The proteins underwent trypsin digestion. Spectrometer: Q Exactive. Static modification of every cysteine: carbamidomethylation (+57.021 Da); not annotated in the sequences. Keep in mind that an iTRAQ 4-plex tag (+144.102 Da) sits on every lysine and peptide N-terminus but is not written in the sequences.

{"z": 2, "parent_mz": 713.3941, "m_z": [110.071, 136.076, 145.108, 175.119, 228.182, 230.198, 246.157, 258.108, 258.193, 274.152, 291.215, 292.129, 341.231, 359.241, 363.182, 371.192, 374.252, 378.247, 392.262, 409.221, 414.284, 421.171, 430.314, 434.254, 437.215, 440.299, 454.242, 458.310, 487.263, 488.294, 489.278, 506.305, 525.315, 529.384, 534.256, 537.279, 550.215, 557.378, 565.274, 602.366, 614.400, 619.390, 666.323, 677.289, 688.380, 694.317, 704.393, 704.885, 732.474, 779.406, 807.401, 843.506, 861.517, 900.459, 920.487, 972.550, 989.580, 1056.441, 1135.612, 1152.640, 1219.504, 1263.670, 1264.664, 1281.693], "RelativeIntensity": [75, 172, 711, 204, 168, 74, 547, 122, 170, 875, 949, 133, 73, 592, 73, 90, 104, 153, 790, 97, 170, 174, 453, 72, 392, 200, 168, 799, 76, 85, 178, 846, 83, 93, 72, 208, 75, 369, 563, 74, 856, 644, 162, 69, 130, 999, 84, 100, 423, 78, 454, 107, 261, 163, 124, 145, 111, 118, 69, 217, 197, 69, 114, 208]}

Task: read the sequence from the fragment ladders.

Precursor record: m/z 713.3941 | charge 2+ | neutral mass 1424.774 Da.

y ions: C-terminus first, starting mass water plus a proton (19.018):
y1 291.215: +272.197 = K(+144.10)
y2 392.262: +101.047 = T
y3 506.305: +114.043 = N
y4 619.390: +113.085 = L/I
y5 732.474: +113.084 = L/I
y6 861.517: +129.043 = E
y7 989.580: +128.063 = Q
y8 1152.640: +163.060 = Y
Intact peptide (MH+) less the final y ion: 273.14 = E with the terminal +144.10

In the b series, reading runs from the N-terminus and begins at a proton (1.007):
b1 274.152: +273.145 = E with the terminal +144.10
b2 437.215: +163.063 = Y
b3 565.274: +128.059 = Q
b4 694.317: +129.043 = E
b5 807.401: +113.084 = L/I
b6 920.487: +113.086 = L/I
What is left from the last b ion to MH+ less water: 487.28 = a gap (residues unknown)

Assigned peptide EYQELLNTK, theoretical mass 1424.775 Da. The steps do not tell L from I, so the letters chosen there are not shown by the ladders.

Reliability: near certain
What each peak is:
mz,ion
136.076,imm. Y
145.108,whole tag
246.157,a1
258.108,internal QE
274.152,b1
291.215,y1
292.129,internal YQ
371.192,internal QEL
374.252,y2-18
392.262,y2
409.221,a2
421.171,internal YQE
437.215,b2
488.294,y3-18
489.278,y3-17
506.305,y3
534.256,internal YQEL
537.279,a3
565.274,b3
602.366,y4-17
619.390,y4
666.323,a4
677.289,b4-17
694.317,b4
704.393,precursor-18^2+
704.885,precursor-17^2+
732.474,y5
779.406,a5
807.401,b5
843.506,y6-18
861.517,y6
920.487,b6
972.550,y7-17
989.580,y7
1135.612,y8-17
1152.640,y8